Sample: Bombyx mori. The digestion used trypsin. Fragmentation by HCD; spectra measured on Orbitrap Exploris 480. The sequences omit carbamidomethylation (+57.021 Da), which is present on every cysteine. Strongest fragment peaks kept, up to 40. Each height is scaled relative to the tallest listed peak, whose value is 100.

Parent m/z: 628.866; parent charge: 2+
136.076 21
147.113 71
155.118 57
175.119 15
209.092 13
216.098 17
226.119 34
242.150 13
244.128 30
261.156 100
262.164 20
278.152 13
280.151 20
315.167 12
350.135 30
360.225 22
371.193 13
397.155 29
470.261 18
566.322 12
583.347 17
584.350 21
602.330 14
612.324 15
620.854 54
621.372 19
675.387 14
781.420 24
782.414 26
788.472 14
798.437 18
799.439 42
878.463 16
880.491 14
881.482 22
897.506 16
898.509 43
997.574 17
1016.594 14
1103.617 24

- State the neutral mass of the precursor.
  Take the m/z, subtract 1.00728, multiply what remains by 2, and you get 1255.717 Da.

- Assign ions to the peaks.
  147.11 (y1) | 155.12 (b1) | 216.10 (internal TN) | 242.15 (b2) | 244.13 (y2-NH3) | 261.16 (y2) | 315.17 (internal TNV) | 360.23 (y3) | 371.19 (b3) | 470.26 (b4) | 566.32 (b5-NH3) | 583.35 (b5) | 798.44 (b7) | 897.51 (b8) | 997.57 (y9-H2O)

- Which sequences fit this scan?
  {"[Delta:H(2)C(2)]-KSEVITNVVNK": "probable, 90%"}

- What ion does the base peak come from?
  The peak at m/z 261.156 comes from y2, that is, the last 2 residues (NK), charge 1+.

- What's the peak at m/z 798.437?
  Assignment for m/z 798.437: b7, i.e. the first 7 residues (KSEVITN), charge 1+.